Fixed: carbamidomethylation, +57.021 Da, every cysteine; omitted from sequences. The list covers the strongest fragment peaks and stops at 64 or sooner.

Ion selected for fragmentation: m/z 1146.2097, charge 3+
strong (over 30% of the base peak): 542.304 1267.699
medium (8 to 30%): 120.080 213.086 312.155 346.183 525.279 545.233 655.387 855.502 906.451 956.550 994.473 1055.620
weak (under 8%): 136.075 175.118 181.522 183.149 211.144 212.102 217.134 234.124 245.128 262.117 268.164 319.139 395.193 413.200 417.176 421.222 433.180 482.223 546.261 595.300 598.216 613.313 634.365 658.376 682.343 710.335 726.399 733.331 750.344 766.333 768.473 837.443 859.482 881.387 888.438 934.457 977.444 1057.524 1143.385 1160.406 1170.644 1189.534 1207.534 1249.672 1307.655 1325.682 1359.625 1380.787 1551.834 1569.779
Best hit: DTSNGSANSNNNPFGFNFGNLPDVTSLIPVGNR
Match probability: 90%
Alternative assignments: none found
PTMs: none
Theoretical neutral mass: 3435.6080 Da
Error: -0.2 ppm
Matched intensity: 68%
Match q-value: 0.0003
Protein: NAD(P)-binding domain-containing protein (KIW84_075688, A0A9D4ZZT6)
Location: 59-91
Organism: Pisum sativum
Neutral mass: 3435.607 Da
Residues the ladder does not order: D1-F18, G19-N20, P29-V30, G31-N32
Peak identities: 120.080 immonium F | 175.118 y1 | 183.149 int. LP-CO | 211.144 int. LP | 212.102 int. NP | 213.086 int. PD | 217.134 int. PF-CO | 234.124 int. FN-CO | 245.128 int. PF | 262.117 int. FN | 312.155 int. PDV | 319.139 int. GFN | 346.183 y3 | 413.200 int. PDVT | 433.180 int. NFGN | 525.279 y5-NH3 | 542.304 y5 | 655.387 y6 | 768.473 y7 | 855.502 y8 | 956.550 y9 | 1055.620 y10 | 1170.644 y11 | 1267.699 y12 | 1380.787 y13 | 1551.834 y15

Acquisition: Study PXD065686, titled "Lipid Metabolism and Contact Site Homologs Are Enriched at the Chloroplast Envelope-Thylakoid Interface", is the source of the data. Species of origin: Lathyrus oleraceus. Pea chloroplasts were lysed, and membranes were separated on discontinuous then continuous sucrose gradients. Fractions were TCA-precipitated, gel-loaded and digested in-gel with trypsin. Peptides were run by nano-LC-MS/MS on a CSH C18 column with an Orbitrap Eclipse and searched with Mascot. Protease used: trypsin. Instrument of acquisition: Orbitrap Eclipse.